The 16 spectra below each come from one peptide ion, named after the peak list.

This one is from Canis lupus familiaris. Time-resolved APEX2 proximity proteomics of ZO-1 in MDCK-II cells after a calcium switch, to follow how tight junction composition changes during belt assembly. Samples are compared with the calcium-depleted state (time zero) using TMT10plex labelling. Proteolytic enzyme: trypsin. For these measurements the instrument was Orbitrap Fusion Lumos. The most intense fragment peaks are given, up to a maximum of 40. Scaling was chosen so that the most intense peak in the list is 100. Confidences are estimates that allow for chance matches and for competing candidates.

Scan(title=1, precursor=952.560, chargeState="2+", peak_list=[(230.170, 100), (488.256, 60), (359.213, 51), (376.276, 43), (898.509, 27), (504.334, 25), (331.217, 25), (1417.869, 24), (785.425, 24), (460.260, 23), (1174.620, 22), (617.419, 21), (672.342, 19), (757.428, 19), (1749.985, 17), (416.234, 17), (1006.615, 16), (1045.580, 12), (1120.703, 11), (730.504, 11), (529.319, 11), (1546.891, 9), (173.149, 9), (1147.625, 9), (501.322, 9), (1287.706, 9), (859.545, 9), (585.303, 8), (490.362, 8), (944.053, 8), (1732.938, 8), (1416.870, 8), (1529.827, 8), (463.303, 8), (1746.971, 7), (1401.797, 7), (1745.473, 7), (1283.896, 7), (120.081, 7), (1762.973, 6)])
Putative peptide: [TMT6plex]-EEPSLIFEILQK[TMT6plex]
Match confidence: high, 99%
Not ruled out: none
Theoretical neutral mass: 1903.1072 Da
Intensity explained: 75%
Bond coverage: 11 of 11
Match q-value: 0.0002
Protein: RNA polymerase II-associated protein 3 (RPAP3, A0A8C0PDU0)
Fragment ions:
* 230.170 = tag ion
* 488.256 = b2
* 359.213 = b1
* 376.276 = y1
* 898.509 = b6
* 504.334 = y2
* 331.217 = a1
* 785.425 = b5
* 460.260 = a2
* 1174.620 = b8
* 617.419 = y3
* 672.342 = b4
* 757.428 = a5
* 1006.615 = y6
* 1045.580 = b7
* 730.504 = y4
* 1287.706 = b9
* 859.545 = y5
* 585.303 = b3
* 944.053 = p-NH3++
* 1416.870 = y10
* 120.081 = F immonium

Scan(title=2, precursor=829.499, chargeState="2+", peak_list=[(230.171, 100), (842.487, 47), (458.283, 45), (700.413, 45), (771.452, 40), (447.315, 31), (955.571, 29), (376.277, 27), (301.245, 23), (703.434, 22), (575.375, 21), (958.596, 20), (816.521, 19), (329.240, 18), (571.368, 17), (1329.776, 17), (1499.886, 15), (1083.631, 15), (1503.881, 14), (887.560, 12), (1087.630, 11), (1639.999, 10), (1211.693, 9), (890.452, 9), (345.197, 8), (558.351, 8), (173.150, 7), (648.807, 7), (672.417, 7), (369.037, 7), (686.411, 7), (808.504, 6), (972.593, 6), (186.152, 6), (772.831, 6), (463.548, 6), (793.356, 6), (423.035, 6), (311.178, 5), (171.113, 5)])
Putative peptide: [TMT6plex]-VELEAALQQAK[TMT6plex]
Match confidence: high, 99%
Not ruled out: none
Theoretical neutral mass: 1656.9816 Da
Intensity explained: 82%
Bond coverage: 10 of 10
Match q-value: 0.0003
Fragment ions:
* 230.171 = tag ion
* 842.487 = b6
* 458.283 = b2
* 700.413 = b4
* 771.452 = b5
* 447.315 = y2
* 955.571 = b7
* 376.277 = y1
* 301.245 = a1
* 703.434 = y4
* 575.375 = y3
* 958.596 = y7
* 816.521 = y5
* 329.240 = b1
* 571.368 = b3
* 1329.776 = y10
* 1083.631 = b8
* 887.560 = y6
* 1087.630 = y8
* 1211.693 = b9
* 558.351 = y3-NH3
* 672.417 = a4
* 686.411 = y4-NH3

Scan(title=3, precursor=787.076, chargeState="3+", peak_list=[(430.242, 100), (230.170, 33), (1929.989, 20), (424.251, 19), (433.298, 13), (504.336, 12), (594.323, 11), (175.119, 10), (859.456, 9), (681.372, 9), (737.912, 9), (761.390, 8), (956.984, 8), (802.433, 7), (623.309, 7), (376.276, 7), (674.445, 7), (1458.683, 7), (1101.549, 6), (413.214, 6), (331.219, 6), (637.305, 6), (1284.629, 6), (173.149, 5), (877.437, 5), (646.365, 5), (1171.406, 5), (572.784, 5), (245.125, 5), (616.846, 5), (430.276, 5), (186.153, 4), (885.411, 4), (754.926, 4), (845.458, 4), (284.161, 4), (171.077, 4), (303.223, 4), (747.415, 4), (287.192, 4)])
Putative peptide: [TMT6plex]-TLSDDNK[TMT6plex]ELENPDPASR
Match confidence: high, 99%
Not ruled out: none
Theoretical neutral mass: 2358.2069 Da
Intensity explained: 62%
Bond coverage: 10 of 16
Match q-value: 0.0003
Protein: UTP20 small subunit processome component (UTP20, A0A8C0NE50)
Fragment ions:
* 430.242 = y4
* 230.170 = tag ion
* 1929.989 = b13
* 175.119 = y1
* 859.456 = b11++
* 681.372 = b8++
* 737.912 = b9++
* 761.390 = b5
* 956.984 = b13-NH3++
* 802.433 = b10++
* 413.214 = y4-NH3
* 331.219 = b1
* 646.365 = b4
* 245.125 = y2-NH3
* 616.846 = b7++
* 885.411 = y8
* 303.223 = a1

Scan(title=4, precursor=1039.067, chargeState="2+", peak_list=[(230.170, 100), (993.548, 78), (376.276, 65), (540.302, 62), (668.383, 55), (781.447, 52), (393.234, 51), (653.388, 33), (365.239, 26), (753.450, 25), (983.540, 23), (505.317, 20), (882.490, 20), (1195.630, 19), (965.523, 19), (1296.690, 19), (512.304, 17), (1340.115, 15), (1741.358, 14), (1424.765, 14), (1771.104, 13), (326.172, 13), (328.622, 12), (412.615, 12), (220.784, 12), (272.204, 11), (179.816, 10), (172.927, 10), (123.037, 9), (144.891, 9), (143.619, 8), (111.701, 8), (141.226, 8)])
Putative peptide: [TMT6plex]-YFLQTTTPLDYEK[TMT6plex]
Match confidence: high, 99%
Not ruled out: none
Theoretical neutral mass: 2076.1185 Da
Intensity explained: 82%
Bond coverage: 10 of 12
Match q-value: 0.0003
Protein: Protocadherin 1 (PCDH1, A0A8C0LZG4)
Fragment ions:
* 230.170 = tag ion
* 993.548 = y6
* 376.276 = y1
* 540.302 = b2
* 668.383 = y3
* 781.447 = b4
* 393.234 = b1
* 653.388 = b3
* 365.239 = a1
* 753.450 = a4
* 983.540 = b6
* 505.317 = y2
* 882.490 = b5
* 1195.630 = y8
* 965.523 = b6-H2O
* 1296.690 = y9
* 512.304 = a2
* 1424.765 = y10
* 326.172 = int. PLD

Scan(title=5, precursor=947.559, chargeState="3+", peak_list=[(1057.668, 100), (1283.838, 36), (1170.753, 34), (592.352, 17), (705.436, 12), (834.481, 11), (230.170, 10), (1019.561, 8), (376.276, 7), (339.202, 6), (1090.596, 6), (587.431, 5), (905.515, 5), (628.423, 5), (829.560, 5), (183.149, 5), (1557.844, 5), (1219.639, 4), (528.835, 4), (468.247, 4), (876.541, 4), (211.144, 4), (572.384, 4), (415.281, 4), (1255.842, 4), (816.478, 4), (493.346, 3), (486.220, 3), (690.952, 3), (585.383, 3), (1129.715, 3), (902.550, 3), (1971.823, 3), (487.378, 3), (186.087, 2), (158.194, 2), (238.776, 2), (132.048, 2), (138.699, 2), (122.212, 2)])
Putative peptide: [TMT6plex]-K[TMT6plex]LELDILPLQEANAELSEK[TMT6plex]
Match confidence: high, 99%
Not ruled out: none
Theoretical neutral mass: 2839.6515 Da
Intensity explained: 86%
Bond coverage: 14 of 18
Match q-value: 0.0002
Protein: Nucleoprotein TPR (TPR, A0A8C0Q5N4)
Fragment ions:
* 1057.668 = b5
* 1283.838 = b7
* 1170.753 = b6
* 592.352 = y3
* 705.436 = y4
* 834.481 = y5
* 230.170 = tag ion
* 1019.561 = y7
* 376.276 = y1
* 339.202 = int. PLQ
* 1090.596 = y8
* 587.431 = b1
* 905.515 = y6
* 829.560 = b3
* 183.149 = int. LP-CO
* 1557.844 = y12
* 1219.639 = y9
* 468.247 = int. PLQE
* 211.144 = int. LP
* 415.281 = b3++
* 1255.842 = a7
* 690.952 = b8++
* 902.550 = b12-H2O++
* 186.087 = int. AN

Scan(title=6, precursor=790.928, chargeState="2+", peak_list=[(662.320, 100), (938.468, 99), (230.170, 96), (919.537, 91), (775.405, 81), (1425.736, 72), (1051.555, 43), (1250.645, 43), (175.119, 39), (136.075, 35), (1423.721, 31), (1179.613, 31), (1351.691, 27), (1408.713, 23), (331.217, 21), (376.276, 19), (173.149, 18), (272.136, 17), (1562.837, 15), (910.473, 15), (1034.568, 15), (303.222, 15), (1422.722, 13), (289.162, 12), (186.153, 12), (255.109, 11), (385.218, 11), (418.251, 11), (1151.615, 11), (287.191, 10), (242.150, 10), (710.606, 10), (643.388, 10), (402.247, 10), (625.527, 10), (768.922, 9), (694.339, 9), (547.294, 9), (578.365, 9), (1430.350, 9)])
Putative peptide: [TMT6plex]-TSEDLYLQLNR
Match confidence: high, 99%
Not ruled out: none
Theoretical neutral mass: 1579.8409 Da
Intensity explained: 73%
Bond coverage: 10 of 10
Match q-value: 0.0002
Protein: Motile sperm domain-containing protein 2 (MOSPD2, A0A8C0N2D3)
Fragment ions:
* 662.320 = b4
* 938.468 = b6
* 230.170 = tag ion
* 919.537 = y7
* 775.405 = b5
* 1051.555 = b7
* 1250.645 = y10
* 175.119 = y1
* 136.075 = Y immonium
* 1179.613 = b8
* 331.217 = b1
* 272.136 = y2-NH3
* 910.473 = a6
* 1034.568 = y8
* 303.222 = a1
* 289.162 = y2
* 385.218 = y3-NH3
* 418.251 = b2
* 1151.615 = a8
* 242.150 = int. LQ
* 643.388 = y5
* 402.247 = y3
* 547.294 = b3

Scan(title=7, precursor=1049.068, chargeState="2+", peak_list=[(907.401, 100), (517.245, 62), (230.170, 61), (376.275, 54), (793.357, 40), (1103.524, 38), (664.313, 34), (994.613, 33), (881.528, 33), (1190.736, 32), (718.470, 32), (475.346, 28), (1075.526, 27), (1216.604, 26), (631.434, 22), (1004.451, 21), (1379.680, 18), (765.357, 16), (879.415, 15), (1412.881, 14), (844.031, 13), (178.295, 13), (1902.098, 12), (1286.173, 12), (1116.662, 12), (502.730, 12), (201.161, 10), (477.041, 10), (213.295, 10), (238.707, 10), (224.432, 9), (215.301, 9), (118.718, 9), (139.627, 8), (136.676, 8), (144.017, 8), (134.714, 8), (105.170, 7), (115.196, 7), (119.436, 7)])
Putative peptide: [TMT6plex]-DGDFENPVLYSGVVK[TMT6plex]
Match confidence: high, 99%
Not ruled out: none
Theoretical neutral mass: 2096.1196 Da
Intensity explained: 75%
Bond coverage: 11 of 14
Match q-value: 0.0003
Protein: Endoplasmic reticulum resident protein 29 (ERP29, A0A8C0P2T5)
Fragment ions:
* 907.401 = b6
* 517.245 = b3
* 230.170 = tag ion
* 376.275 = y1
* 793.357 = b5
* 1103.524 = b8
* 664.313 = b4
* 994.613 = y7
* 881.528 = y6
* 1190.736 = y9
* 718.470 = y5
* 475.346 = y2
* 1075.526 = a8
* 1216.604 = b9
* 631.434 = y4
* 1004.451 = b7
* 1379.680 = b10
* 765.357 = a5

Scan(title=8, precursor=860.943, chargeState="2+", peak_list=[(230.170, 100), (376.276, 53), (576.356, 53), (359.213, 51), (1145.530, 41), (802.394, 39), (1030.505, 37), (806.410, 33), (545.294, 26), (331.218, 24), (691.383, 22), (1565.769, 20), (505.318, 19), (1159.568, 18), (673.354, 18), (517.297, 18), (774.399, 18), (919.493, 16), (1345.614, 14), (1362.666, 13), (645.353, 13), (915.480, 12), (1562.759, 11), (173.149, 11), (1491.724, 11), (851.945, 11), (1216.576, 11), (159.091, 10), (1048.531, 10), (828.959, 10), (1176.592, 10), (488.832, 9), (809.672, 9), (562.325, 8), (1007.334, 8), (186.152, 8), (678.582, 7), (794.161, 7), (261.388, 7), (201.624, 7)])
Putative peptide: [TMT6plex]-EWQELDDAEK[TMT6plex]
Match confidence: high, 99%
Not ruled out: none
Theoretical neutral mass: 1719.8721 Da
Intensity explained: 84%
Bond coverage: 9 of 9
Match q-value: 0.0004
Protein: 26S proteasome non-ATPase regulatory subunit 2 (PSMD2, A0A8C0TPV3)
Fragment ions:
* 230.170 = tag ion
* 376.276 = y1
* 576.356 = y3
* 359.213 = b1
* 1145.530 = b7
* 802.394 = b4
* 1030.505 = b6
* 806.410 = y5
* 545.294 = b2
* 331.218 = a1
* 691.383 = y4
* 505.318 = y2
* 1159.568 = y8-NH3
* 673.354 = b3
* 517.297 = a2
* 774.399 = a4
* 919.493 = y6
* 1345.614 = b9
* 1362.666 = y9
* 645.353 = a3
* 915.480 = b5
* 851.945 = p-H2O++
* 1216.576 = b8
* 159.091 = W immonium
* 1048.531 = y7
* 1176.592 = y8

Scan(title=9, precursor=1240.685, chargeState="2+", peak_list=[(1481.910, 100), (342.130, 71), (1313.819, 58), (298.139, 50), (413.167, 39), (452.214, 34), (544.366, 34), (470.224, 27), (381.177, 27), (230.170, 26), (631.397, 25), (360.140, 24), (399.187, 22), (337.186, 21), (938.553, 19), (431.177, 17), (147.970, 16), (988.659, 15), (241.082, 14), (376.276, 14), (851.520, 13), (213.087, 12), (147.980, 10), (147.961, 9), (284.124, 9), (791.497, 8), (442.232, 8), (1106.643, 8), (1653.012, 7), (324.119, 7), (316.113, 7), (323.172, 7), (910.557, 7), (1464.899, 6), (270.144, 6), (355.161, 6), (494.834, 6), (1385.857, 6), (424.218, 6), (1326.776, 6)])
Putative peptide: [Acetyl]-SETAPAETAVPAPVEK[TMT6plex]SPAK[TMT6plex]
Match confidence: fairly high, 90%
Not ruled out: none
Theoretical neutral mass: 2479.3576 Da
Intensity explained: 69%
Bond coverage: 8 of 19
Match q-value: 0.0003
Protein: H1.5 linker histone, cluster member (H1-5, A0A8C0P557)
Fragment ions:
* 1481.910 = y10
* 342.130 = b3-H2O
* 1313.819 = y8
* 298.139 = int. PAE
* 413.167 = b4-H2O
* 544.366 = y3
* 470.224 = int. PAETA
* 230.170 = tag ion
* 631.397 = y4
* 360.140 = b3
* 399.187 = int. ETAP
* 431.177 = b4
* 988.659 = y5
* 241.082 = b2-H2O
* 376.276 = y1
* 851.520 = int. PAPVEK[TMT6plex]
* 270.144 = int. TAP

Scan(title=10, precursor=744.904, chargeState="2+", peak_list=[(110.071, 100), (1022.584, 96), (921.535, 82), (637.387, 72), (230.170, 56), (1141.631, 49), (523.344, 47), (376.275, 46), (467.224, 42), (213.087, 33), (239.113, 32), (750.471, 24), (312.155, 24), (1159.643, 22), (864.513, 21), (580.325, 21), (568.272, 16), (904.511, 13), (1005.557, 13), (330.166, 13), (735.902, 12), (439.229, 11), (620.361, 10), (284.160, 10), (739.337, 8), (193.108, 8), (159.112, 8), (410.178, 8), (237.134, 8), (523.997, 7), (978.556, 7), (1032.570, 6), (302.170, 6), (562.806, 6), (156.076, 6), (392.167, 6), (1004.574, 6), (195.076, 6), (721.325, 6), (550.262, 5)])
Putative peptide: [Acetyl]-TSVHTGNINFK[TMT6plex]
Match confidence: high, 99%
Not ruled out: none
Theoretical neutral mass: 1487.7935 Da
Intensity explained: 93%
Bond coverage: 8 of 10
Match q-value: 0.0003
Protein: Catenin alpha-1 (CTNNA1, A0A8C0SQK1)
Fragment ions:
* 110.071 = H immonium
* 1022.584 = y7
* 921.535 = y6
* 637.387 = y3
* 230.170 = tag ion
* 1141.631 = y8-H2O
* 523.344 = y2
* 376.275 = y1
* 467.224 = b4
* 213.087 = b2-H2O
* 239.113 = int. HT
* 750.471 = y4
* 312.155 = b3-H2O
* 1159.643 = y8
* 864.513 = y5
* 580.325 = y8++
* 568.272 = b5
* 904.511 = y6-NH3
* 1005.557 = y7-NH3
* 330.166 = b3
* 735.902 = p-H2O++
* 439.229 = a4
* 620.361 = y3-NH3
* 739.337 = b7
* 410.178 = int. HTGN
* 237.134 = int. VH
* 302.170 = a3
* 1004.574 = y7-H2O
* 721.325 = b7-H2O
* 550.262 = b5-H2O

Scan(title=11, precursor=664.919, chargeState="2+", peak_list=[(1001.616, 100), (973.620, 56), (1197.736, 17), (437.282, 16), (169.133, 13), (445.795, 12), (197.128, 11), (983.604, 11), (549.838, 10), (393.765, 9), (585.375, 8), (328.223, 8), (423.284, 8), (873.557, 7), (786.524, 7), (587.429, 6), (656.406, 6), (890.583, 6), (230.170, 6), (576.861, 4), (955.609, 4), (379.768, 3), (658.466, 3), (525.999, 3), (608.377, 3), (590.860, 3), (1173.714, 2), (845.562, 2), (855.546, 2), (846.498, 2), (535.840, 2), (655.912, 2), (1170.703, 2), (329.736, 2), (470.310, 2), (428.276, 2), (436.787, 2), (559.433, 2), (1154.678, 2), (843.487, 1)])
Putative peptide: [TMT6plex]-K[TMT6plex]AQSQPVL
Match confidence: high, 99%
Not ruled out: none
Theoretical neutral mass: 1327.8229 Da
Intensity explained: 79%
Bond coverage: 7 of 7
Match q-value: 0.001
Fragment ions:
* 1001.616 = b5
* 973.620 = a5
* 1197.736 = b7
* 437.282 = b4++
* 169.133 = int. PV-CO
* 197.128 = int. PV
* 983.604 = b5-H2O
* 549.838 = b6++
* 328.223 = y3
* 873.557 = b4
* 786.524 = b3
* 587.429 = b1
* 656.406 = p-NH3++
* 230.170 = tag ion
* 658.466 = b2
* 590.860 = b7-NH3++
* 845.562 = a4
* 855.546 = b4-H2O
* 655.912 = p-H2O++
* 428.276 = b4-H2O++
* 559.433 = a1

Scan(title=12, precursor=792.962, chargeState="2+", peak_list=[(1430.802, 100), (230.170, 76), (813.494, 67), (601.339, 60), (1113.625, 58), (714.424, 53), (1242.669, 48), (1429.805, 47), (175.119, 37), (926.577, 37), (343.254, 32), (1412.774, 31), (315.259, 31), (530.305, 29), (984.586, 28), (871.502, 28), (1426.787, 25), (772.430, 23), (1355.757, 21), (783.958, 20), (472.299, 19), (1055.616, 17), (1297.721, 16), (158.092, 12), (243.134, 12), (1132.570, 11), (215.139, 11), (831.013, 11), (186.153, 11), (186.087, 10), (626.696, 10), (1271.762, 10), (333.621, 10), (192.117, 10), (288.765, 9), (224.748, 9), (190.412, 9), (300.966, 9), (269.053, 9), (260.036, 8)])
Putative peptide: [TMT6plex]-LEELVLENAGLR
Match confidence: high, 99%
Not ruled out: none
Theoretical neutral mass: 1583.9086 Da
Intensity explained: 67%
Bond coverage: 9 of 11
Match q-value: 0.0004
Protein: Capping protein regulator and myosin 1 linker 1 (CARMIL1, A0A8I3PK08)
Fragment ions:
* 230.170 = tag ion
* 813.494 = b5
* 601.339 = b3
* 1113.625 = y10
* 714.424 = b4
* 1242.669 = y11
* 175.119 = y1
* 926.577 = b6
* 343.254 = b1
* 315.259 = a1
* 530.305 = y5
* 984.586 = y9
* 871.502 = y8
* 772.430 = y7
* 783.958 = p-H2O++
* 472.299 = b2
* 1055.616 = b7
* 1297.721 = b10
* 158.092 = y1-NH3
* 243.134 = int. EL
* 215.139 = int. EL-CO
* 186.087 = int. NA

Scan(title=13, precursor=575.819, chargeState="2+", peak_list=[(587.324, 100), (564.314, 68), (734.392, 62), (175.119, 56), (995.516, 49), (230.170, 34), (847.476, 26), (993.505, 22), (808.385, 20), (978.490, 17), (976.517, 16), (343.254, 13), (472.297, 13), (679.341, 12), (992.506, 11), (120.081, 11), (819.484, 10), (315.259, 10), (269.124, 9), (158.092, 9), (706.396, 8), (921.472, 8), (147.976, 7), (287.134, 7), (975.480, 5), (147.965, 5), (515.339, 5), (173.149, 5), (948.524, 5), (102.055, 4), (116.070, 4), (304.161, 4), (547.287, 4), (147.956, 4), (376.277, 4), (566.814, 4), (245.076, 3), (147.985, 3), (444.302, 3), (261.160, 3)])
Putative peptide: [TMT6plex]-IEDFLER
Match confidence: high, 99%
Not ruled out: none
Theoretical neutral mass: 1149.6233 Da
Intensity explained: 76%
Bond coverage: 6 of 6
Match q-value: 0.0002
Protein: Small ribosomal subunit protein uS4 (RPS9, A0A8C0M2M9)
Fragment ions:
* 587.324 = b3
* 564.314 = y4
* 734.392 = b4
* 175.119 = y1
* 230.170 = tag ion
* 847.476 = b5
* 808.385 = y6
* 976.517 = b6
* 343.254 = b1
* 472.297 = b2
* 679.341 = y5
* 120.081 = F immonium
* 819.484 = a5
* 315.259 = a1
* 158.092 = y1-NH3
* 706.396 = a4
* 287.134 = y2-NH3
* 948.524 = a6
* 102.055 = E immonium
* 304.161 = y2
* 547.287 = y4-NH3
* 566.814 = p-H2O++
* 245.076 = int. ED
* 444.302 = a2
* 261.160 = int. FL

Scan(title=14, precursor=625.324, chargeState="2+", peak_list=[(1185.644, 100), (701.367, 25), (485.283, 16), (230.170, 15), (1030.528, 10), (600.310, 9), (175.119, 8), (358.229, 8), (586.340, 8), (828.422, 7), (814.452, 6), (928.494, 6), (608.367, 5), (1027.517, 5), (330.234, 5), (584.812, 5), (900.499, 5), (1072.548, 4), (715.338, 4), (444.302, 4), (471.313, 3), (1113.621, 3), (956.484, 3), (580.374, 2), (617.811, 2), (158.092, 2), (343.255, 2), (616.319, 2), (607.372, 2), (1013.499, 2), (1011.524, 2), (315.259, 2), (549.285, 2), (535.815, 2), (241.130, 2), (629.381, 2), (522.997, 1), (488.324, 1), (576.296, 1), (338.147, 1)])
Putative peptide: [TMT6plex]-QLDDLNM[Oxidation]R
Match confidence: high, 99%
Not ruled out: none
Theoretical neutral mass: 1248.6335 Da
Intensity explained: 45%
Bond coverage: 7 of 7
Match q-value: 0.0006
Fragment ions:
* 701.367 = b4
* 485.283 = y4-CH4SO
* 230.170 = tag ion
* 600.310 = y5-CH4SO
* 175.119 = y1
* 358.229 = b1
* 586.340 = b3
* 828.422 = y7-CH4SO
* 814.452 = b5
* 928.494 = b6
* 330.234 = a1
* 900.499 = a6
* 715.338 = y6-CH4SO
* 471.313 = b2
* 158.092 = y1-NH3
* 616.319 = p-H2O++
* 549.285 = y4

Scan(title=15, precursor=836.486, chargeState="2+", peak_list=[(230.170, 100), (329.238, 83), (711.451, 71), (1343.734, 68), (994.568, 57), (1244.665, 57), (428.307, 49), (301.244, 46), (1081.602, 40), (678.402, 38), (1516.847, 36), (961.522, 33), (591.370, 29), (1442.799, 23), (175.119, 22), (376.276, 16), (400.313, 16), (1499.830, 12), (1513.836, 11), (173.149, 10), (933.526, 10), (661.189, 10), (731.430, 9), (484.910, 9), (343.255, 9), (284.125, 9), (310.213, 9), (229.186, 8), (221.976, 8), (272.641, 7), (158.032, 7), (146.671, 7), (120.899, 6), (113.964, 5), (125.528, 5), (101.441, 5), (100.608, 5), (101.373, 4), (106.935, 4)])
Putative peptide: [TMT6plex]-VVYSPGEPLVGAVR
Match confidence: fairly high, 90%
Not ruled out: none
Theoretical neutral mass: 1670.9558 Da
Intensity explained: 77%
Bond coverage: 6 of 13
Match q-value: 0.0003
Protein: Arrestin domain-containing protein 1 (ARRDC1, A0A8C0RDZ2)
Fragment ions:
* 230.170 = tag ion
* 329.238 = b1
* 711.451 = y7
* 1343.734 = y13
* 994.568 = y10
* 1244.665 = y12
* 428.307 = b2
* 301.244 = a1
* 1081.602 = y11
* 678.402 = b4
* 961.522 = b7
* 591.370 = b3
* 175.119 = y1
* 400.313 = a2
* 933.526 = a7
* 284.125 = int. PGE
* 310.213 = int. PLV

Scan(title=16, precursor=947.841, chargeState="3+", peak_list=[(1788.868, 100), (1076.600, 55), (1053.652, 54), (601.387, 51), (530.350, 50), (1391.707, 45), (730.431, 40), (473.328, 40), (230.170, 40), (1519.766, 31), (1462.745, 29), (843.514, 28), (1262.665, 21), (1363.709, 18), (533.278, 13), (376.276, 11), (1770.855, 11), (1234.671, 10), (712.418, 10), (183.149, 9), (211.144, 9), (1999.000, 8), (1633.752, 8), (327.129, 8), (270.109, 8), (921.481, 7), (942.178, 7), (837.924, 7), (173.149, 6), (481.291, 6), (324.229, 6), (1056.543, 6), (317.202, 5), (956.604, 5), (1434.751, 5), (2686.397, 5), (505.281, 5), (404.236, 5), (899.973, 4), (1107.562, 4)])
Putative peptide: [TMT6plex]-SSEAK[TMT6plex]DGEEAGPGDPLLEAGPK[TMT6plex]
Match confidence: high, 99%
Not ruled out: none
Theoretical neutral mass: 2840.5012 Da
Intensity explained: 94%
Bond coverage: 17 of 21
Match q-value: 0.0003
Protein: Hsp90 co-chaperone Cdc37 (CDC37, A0A8C0T995)
Fragment ions:
* 1788.868 = b14
* 1076.600 = b6
* 1053.652 = y8
* 601.387 = y4
* 530.350 = y3
* 1391.707 = b9
* 730.431 = y5
* 473.328 = y2
* 230.170 = tag ion
* 1519.766 = b11
* 1462.745 = b10
* 843.514 = y6
* 1262.665 = b8
* 1363.709 = a9
* 533.278 = b3
* 376.276 = y1
* 1770.855 = b14-H2O
* 1234.671 = a8
* 712.418 = y5-H2O
* 183.149 = int. PL-CO
* 211.144 = int. PL
* 1999.000 = b16
* 327.129 = int. GPGD
* 270.109 = int. PGD
* 481.291 = b5++
* 324.229 = int. PLL
* 1056.543 = b17++
* 317.202 = b1
* 956.604 = y7
* 1434.751 = a10
* 505.281 = a3
* 404.236 = b2